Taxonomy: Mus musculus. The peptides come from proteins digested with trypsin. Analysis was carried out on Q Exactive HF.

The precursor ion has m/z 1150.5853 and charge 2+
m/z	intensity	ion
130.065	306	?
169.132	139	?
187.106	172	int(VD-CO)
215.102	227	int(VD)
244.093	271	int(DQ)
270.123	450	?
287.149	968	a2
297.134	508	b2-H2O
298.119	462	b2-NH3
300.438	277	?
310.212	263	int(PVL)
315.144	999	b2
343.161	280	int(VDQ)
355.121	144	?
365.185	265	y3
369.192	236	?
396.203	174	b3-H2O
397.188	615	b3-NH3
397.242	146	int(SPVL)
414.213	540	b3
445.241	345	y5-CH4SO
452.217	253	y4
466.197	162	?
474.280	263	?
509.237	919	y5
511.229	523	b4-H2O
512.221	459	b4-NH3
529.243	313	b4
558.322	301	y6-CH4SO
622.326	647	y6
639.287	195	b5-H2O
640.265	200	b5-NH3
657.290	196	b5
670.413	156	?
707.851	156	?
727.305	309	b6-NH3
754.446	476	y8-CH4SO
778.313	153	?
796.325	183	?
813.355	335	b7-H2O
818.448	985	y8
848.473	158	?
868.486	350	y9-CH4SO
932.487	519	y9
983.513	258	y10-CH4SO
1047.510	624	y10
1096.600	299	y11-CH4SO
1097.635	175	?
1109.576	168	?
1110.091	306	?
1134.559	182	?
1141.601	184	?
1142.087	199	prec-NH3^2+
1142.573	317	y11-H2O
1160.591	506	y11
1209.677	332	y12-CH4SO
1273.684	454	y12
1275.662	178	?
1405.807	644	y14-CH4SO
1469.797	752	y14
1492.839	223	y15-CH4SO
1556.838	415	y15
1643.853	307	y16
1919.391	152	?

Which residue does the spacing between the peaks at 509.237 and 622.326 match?
A gap of 113.089 fits leucine or isoleucine (L/I), residue mass 113.084.

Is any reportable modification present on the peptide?
Yes, namely oxidation on M19.

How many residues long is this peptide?
The peptide has 21 residues.

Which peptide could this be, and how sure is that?
QWVDQSSPVLLDNPVLGSM[Oxidation]AK
Assignment confidence: secure

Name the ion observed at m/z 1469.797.
m/z 1469.797 represents y14, namely the last 14 residues (PVLLDNPVLGSMAK), charge 1+.

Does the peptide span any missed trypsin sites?
No site was missed.

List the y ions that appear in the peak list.
y3, y4, y5, y6, y8, y9, y10, y11, y12, y14, y15 and y16.